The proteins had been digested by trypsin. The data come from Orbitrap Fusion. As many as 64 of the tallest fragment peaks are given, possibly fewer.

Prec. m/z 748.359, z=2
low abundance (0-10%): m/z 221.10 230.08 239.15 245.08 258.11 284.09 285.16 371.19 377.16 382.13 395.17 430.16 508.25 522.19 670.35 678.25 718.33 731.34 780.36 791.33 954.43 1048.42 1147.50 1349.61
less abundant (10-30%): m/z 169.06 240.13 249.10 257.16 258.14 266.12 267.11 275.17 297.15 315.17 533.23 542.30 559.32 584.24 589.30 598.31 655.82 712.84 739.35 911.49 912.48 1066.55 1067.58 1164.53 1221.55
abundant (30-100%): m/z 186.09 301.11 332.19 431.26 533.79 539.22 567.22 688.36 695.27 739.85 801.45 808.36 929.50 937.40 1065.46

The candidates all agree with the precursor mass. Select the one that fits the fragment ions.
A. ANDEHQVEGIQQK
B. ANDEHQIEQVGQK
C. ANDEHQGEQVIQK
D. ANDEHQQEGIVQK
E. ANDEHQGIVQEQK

Candidate B. The b and y ions that match come to 15 for A, 23 for B, 15 for C, 15 for D and 15 for E.

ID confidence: 0.99
Assignments: 169.06 b2-NH3, 186.09 b2, 230.08 internal-ND, 245.08 internal-DE, 249.10 internal-EH-H2O, 257.16 y2-H2O, 258.11 internal-EQ, 258.14 y2-NH3, 266.12 internal-HQ, 267.11 internal-EH, 275.17 y2, 284.09 b3-NH3, 285.16 internal-QVG, 301.11 b3, 315.17 y3-NH3, 332.19 y3, 371.19 internal-QIE, 377.16 internal-EHQ-H2O, 382.13 internal-DEH, 395.17 internal-EHQ, 430.16 b4, 431.26 y4, 508.25 internal-EHQI, 533.23 b9^2, 533.79 y9^2, 539.22 a5, 542.30 y5-NH3, 559.32 y5, 567.22 b5, 589.30 y10-H2O^2, 598.31 y10^2, 655.82 y11^2, 670.35 y6-H2O, 678.25 b6-NH3, 688.36 y6, 695.27 b6, 712.84 y12^2, 739.35 precursor-H2O^2, 739.85 precursor-NH3^2, 780.36 a7, 791.33 b7-NH3, 801.45 y7, 808.36 b7, 911.49 y8-H2O, 912.48 y8-NH3, 929.50 y8, 937.40 b8, 1048.42 b9-NH3, 1065.46 b9, 1147.50 b10-NH3, 1164.53 b10, 1221.55 b11, 1349.61 b12